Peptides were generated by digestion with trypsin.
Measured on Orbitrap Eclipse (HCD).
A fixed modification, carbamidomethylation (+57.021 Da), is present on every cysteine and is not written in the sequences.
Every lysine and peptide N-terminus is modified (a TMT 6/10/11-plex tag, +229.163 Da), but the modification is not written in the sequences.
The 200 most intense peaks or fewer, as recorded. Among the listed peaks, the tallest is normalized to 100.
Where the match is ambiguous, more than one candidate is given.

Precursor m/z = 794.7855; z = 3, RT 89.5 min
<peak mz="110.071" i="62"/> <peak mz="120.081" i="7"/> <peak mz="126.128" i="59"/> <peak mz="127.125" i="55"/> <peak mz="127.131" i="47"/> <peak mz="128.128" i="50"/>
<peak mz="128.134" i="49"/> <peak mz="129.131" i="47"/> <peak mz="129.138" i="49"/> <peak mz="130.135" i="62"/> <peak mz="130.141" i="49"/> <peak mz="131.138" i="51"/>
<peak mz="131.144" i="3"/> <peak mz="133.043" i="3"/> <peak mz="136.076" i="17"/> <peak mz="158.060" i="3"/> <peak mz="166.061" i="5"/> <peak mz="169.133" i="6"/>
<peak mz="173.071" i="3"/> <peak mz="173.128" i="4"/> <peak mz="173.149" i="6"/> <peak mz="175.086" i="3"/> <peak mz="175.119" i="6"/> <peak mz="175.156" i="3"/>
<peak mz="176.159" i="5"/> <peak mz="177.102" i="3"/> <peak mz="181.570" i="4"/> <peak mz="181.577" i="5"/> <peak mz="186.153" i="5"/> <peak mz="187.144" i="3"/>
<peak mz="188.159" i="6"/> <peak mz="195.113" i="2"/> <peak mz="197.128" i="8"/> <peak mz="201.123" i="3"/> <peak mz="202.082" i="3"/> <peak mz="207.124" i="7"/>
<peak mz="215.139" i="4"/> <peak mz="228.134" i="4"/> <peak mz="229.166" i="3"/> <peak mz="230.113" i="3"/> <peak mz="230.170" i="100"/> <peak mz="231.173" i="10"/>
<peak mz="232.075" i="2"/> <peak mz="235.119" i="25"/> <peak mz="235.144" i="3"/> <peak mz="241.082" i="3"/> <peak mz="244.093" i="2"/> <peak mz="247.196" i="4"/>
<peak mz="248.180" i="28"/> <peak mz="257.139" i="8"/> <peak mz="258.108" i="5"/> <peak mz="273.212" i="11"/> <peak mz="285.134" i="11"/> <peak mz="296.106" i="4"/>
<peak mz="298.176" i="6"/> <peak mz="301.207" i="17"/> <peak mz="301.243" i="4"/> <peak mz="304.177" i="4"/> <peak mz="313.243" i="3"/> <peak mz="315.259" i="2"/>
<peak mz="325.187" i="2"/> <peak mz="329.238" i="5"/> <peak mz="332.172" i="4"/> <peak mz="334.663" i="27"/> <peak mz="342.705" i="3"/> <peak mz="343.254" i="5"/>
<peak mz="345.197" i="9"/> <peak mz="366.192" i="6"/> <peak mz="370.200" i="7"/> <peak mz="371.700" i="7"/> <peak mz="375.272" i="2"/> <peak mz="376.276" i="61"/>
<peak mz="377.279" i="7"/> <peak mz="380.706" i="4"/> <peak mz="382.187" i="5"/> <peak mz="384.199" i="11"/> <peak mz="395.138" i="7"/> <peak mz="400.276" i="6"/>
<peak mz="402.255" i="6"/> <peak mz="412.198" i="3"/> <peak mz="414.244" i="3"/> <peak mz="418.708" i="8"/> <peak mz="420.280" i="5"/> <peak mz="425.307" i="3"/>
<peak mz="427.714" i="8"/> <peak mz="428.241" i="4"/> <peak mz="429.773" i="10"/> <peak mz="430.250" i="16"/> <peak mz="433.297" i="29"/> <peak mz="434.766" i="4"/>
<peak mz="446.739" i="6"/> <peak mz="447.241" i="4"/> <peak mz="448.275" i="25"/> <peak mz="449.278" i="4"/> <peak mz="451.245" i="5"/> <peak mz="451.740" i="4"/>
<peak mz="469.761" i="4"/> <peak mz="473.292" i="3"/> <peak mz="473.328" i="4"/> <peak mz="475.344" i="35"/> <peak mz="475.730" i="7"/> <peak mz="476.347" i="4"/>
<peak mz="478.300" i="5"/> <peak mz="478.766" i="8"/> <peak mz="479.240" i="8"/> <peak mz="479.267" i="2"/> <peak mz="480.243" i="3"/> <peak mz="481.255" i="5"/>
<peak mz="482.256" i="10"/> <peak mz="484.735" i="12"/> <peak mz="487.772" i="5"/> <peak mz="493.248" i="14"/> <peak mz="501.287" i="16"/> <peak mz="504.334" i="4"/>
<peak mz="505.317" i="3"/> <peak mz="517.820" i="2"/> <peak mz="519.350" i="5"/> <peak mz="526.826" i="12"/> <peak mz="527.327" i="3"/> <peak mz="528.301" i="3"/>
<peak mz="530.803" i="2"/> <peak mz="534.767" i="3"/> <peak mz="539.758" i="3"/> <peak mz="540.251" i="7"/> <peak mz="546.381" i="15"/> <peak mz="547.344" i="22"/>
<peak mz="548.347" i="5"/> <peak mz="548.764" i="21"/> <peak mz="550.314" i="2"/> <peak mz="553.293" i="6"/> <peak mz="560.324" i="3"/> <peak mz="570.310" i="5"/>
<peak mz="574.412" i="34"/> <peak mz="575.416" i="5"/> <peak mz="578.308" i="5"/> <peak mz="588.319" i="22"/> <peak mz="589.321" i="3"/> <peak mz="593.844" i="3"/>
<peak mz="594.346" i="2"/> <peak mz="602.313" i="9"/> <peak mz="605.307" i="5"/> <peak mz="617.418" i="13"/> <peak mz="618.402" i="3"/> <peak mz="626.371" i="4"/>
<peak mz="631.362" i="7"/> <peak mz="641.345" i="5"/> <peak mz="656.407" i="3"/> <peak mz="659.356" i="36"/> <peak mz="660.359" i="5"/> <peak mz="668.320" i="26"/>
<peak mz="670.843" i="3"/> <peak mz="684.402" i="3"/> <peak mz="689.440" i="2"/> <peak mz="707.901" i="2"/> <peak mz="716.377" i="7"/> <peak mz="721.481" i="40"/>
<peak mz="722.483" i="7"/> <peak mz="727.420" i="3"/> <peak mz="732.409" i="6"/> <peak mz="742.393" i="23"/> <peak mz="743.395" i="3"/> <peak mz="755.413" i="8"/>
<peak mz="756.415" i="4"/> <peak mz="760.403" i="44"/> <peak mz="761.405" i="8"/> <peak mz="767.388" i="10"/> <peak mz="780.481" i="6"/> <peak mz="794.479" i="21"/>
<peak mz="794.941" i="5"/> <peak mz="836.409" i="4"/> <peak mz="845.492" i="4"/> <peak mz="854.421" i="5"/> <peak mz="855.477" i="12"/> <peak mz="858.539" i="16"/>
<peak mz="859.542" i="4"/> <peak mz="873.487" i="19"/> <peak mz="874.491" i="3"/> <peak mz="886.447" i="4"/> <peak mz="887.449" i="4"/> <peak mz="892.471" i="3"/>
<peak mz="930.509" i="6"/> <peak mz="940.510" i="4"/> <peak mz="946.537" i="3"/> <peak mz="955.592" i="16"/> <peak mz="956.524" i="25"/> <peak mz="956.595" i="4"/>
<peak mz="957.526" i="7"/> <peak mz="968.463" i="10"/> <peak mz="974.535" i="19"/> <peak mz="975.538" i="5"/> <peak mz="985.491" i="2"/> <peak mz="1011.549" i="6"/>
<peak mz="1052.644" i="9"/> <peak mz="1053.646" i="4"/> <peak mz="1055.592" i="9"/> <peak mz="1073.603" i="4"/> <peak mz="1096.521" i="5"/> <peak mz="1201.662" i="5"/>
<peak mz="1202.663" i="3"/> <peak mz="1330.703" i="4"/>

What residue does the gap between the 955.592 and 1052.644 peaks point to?
Gap: 97.052 | Match: proline (P) | Residue mass: 97.053

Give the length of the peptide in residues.
18 amino acid residues.

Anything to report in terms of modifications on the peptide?
No modifications to list.

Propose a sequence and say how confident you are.
- AEASATLTVQEPPHFVVK	99%

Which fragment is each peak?
110.071 is imm(H) | 120.081 is imm(F) | 126.128 is reporter ion | 127.125 is reporter ion | 127.131 is reporter ion | 128.128 is reporter ion | 128.134 is reporter ion | 129.131 is reporter ion | 129.138 is reporter ion | 130.135 is reporter ion | 130.141 is reporter ion | 131.138 is reporter ion | 131.144 is reporter ion | 173.128 is int TV-CO | 187.144 is int TL-CO | 195.113 is int PP | 197.128 is int TL-H2O | 201.123 is int TV | 207.124 is int PH-CO | 215.139 is int TL | 228.134 is int VQ | 230.113 is int ASA | 230.170 is whole tag | 231.173 is whole tag iso1 | 235.119 is int PH | 257.139 is int HF-CO | 258.108 is int QE | 273.212 is a1 | 285.134 is int HF | 301.207 is b1 | 332.172 is int PPH | 376.276 is y1 | 377.279 is y1 iso1 | 382.187 is int PHF | 402.255 is a2 | 429.773 is y5²⁺ | 430.250 is b2 | 473.292 is a3 | 475.344 is y2 | 476.347 is y2 iso1 | 478.300 is y6²⁺ | 479.240 is int PPHF | 480.243 is int PPHF iso1 | 481.255 is int PHFV | 501.287 is b3 | 526.826 is y7²⁺ | 527.327 is y7²⁺ iso1 | 560.324 is a4 | 570.310 is b4-H2O | 574.412 is y3 | 575.416 is y3 iso1 | 578.308 is int PPHFV | 588.319 is b4 | 589.321 is b4 iso1 | 631.362 is a5 | 641.345 is b5-H2O | 659.356 is b5 | 660.359 is b5 iso1 | 721.481 is y4 | 722.483 is y4 iso1 | 732.409 is a6 | 742.393 is b6-H2O | 743.395 is b6-H2O iso1 | 760.403 is b6 | 761.405 is b6 iso1 | 845.492 is a7 | 855.477 is b7-H2O | 858.539 is y5 | 859.542 is y5 iso1 | 873.487 is b7 | 874.491 is b7 iso1 | 946.537 is a8 | 955.592 is y6 | 956.524 is b8-H2O | 956.595 is y6 iso1 | 957.526 is b8-H2O iso1 | 974.535 is b8 | 975.538 is b8 iso1 | 1052.644 is y7 | 1053.646 is y7 iso1 | 1055.592 is b9-H2O | 1073.603 is b9 | 1201.662 is b10 | 1202.663 is b10 iso1 | 1330.703 is b11

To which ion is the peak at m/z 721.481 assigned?
It is y4 at m/z 721.481: the last 4 residues (FVVK), charge 1+.

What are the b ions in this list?
b1, b2, b3, b4, b5, b6, b7, b8, b9, b10 and b11.

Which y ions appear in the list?
y1, y2, y3, y4, y5, y6 and y7.

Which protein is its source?
Roundabout homolog 1 (Robo1, O89026), residues 300 to 317.